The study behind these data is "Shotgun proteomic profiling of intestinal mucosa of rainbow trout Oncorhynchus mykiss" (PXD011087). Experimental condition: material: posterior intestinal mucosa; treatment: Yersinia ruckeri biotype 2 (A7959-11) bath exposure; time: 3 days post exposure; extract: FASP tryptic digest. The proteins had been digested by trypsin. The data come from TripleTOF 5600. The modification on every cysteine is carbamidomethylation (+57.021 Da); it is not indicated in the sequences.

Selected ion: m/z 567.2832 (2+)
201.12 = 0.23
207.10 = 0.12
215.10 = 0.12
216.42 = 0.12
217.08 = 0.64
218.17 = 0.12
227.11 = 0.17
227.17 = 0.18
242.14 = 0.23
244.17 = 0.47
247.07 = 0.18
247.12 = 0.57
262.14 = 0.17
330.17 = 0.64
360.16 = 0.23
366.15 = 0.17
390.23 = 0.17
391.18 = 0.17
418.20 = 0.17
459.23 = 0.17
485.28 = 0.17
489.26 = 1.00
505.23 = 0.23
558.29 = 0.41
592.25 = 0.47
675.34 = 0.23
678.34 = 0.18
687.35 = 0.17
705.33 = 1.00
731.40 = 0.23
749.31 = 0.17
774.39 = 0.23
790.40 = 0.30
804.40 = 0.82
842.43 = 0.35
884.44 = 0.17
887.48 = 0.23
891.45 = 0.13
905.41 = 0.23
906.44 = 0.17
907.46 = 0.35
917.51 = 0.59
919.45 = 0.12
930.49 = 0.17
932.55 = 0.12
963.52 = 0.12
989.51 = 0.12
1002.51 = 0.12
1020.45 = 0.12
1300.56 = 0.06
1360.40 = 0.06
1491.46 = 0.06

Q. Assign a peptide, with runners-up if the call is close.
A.
1. SELVLSNEDK [90%]

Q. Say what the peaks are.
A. y2 262.14 | y3 391.18 | y4 505.23 | y5 592.25 | y6 705.33 | y7 804.40 | b2 217.08 | b3 330.17 | prec-H2O 2+ 558.29